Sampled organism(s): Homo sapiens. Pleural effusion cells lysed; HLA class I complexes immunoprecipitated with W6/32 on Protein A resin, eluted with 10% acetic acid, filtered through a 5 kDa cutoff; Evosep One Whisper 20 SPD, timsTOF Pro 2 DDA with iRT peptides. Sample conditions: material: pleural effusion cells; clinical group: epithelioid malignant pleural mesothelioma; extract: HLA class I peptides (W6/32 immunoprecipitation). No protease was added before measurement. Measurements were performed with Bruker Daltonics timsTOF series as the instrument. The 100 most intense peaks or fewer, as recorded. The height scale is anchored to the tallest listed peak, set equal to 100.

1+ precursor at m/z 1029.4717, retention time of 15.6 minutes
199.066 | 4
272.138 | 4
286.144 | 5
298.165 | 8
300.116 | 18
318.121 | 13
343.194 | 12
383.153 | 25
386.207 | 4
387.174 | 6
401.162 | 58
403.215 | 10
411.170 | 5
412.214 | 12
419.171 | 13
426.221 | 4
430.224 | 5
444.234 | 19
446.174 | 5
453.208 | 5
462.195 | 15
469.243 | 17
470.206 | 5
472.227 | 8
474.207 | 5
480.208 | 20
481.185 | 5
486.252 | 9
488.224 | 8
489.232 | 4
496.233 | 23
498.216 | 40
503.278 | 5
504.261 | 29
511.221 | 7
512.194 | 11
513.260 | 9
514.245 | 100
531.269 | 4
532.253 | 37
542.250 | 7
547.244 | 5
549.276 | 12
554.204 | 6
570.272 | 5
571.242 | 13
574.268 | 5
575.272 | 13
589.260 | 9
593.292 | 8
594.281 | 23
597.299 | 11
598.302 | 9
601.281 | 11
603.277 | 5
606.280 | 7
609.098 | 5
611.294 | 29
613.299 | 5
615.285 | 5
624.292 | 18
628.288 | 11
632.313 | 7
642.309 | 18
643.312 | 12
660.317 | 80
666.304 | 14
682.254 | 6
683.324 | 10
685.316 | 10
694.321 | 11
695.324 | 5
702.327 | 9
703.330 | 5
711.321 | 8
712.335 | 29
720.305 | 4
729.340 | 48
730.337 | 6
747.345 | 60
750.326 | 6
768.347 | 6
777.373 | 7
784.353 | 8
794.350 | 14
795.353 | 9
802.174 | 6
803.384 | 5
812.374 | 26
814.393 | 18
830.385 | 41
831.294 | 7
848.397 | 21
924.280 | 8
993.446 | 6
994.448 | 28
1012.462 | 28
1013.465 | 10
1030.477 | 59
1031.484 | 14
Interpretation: SETTLQSTY (high, 99%)
Elemental formula: C43H68N10O19 | Precursor mass error: -1.7 ppm | Explained intensity: 53% | Source protein: A-kinase anchor protein 8-like (AKAP8L, Q9ULX6) | Position in protein: 10-18 | Protein's organism: Homo sapiens | Order not fixed by the main ion series: S1-T3
Matched peaks:
| m/z | ion |
|---|---|
| 498.22 | y_4+ |
| 611.29 | y_5+ |
| 712.34 | y_6+ |
| 318.12 | b_3+ |
| 419.17 | b_4+ |
| 532.25 | b_5+ |
| 660.32 | b_6+ |
| 747.35 | b_7+ |
| 848.40 | b_8+ |
| 480.21 | y_4-H2O+ |
| 481.19 | y_4-NH3+ |
| 593.29 | y_5-H2O+ |
| 594.28 | y_5-NH3+ |
| 694.32 | y_6-H2O+ |
| 401.16 | b_4-H2O+ |
| 514.25 | b_5-H2O+ |
| 642.31 | b_6-H2O+ |
| 729.34 | b_7-H2O+ |
| 830.39 | b_8-H2O+ |
| 504.26 | a_5+ |
| 632.31 | a_6+ |
| 1012.46 | precursor-NH3+ |
| 343.19 | int(TLQ) |
| 430.22 | int(TLQS) |
| 444.23 | int(TTLQ) |
| 643.31 | b_6-H2O+ M+1 |
| 695.32 | y_6-H2O+ M+1 |
| 730.34 | b_7-H2O+ M+1 |
| 1013.47 | precursor-NH3+ M+1 |